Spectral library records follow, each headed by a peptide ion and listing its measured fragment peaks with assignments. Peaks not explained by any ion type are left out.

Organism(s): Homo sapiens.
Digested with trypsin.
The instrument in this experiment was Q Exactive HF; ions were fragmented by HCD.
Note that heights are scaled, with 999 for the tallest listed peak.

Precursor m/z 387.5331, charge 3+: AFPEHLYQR
84.045	19	immonium E-H2O
86.097	162	immonium L/I
101.071	15	immonium Q
110.071	333	immonium H
112.087	17	immonium R-NH3
120.081	999	immonium F
136.075	53	immonium Y
158.092	18	y1-NH3
175.118	147	y1
191.117	543	a2
199.107	142	int PE-CO
209.091	20	int PE-H2O
219.112	67	b2
223.154	54	int HL-CO
227.102	56	int PE
249.097	62	int EH-H2O
251.149	68	int HL
267.108	42	int EH
286.150	24	y2-NH3
292.129	16	int YQ
303.176	60	y2
314.830	46	y7+++
346.149	13	int PEH-H2O
358.694	310	y5++
362.182	15	int EHL-H2O
364.158	65	int PEH
380.192	15	int EHL
414.209	60	y6-H2O++
423.215	31	y6++
466.239	221	y3
471.742	139	y7++
477.245	17	int PEHL
579.323	240	y4
716.381	169	y5
845.422	68	y6
Confidence: 99%

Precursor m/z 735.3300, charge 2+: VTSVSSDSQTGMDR
159.112	273	int SV-CO
169.097	20	int SV-H2O
173.128	242	a2
175.118	201	y1
183.112	154	b2-H2O
187.107	138	int SV
201.123	240	b2
203.067	25	int SD
270.143	550	b3-H2O
288.153	72	b3
290.145	26	y2
369.211	82	b4-H2O
446.182	28	y8-H2O++
456.240	25	b5-H2O
478.209	121	y4
579.256	156	y5
626.264	70	y12-H2O++
707.310	77	y6
794.344	337	y7
909.362	115	y8
996.401	399	y9
1065.415	75	y10-H2O
1083.434	999	y10
1182.489	103	y11
1269.537	312	y12
Confidence: 99%

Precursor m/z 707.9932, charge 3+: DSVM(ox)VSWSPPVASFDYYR
157.096	53	int SP-CO
159.076	39	int AS
159.091	124	immonium W
169.133	196	int PV-CO
171.112	46	int VA
175.118	335	y1
185.091	92	int SP
187.106	48	int SV
197.128	104	int PV
247.110	124	int VM(ox)
284.123	189	b3-H2O
294.181	107	int PPV
302.135	121	b3
334.142	125	int SVM(ox)
365.217	88	int PPVA
431.161	45	b4-H2O
449.165	263	b4
501.244	397	y3
520.244	39	a5
548.234	45	b5
550.262	40	y9-H2O++
559.271	144	y9++
607.793	518	y10++
616.273	233	y4
635.265	49	b6
763.339	203	y5
850.368	457	y6
890.377	107	b8-H2O
908.373	97	b8
921.405	789	y7
1020.481	315	y8
1117.524	999	y9
1214.587	155	y10
1301.621	54	y11
Confidence: 99%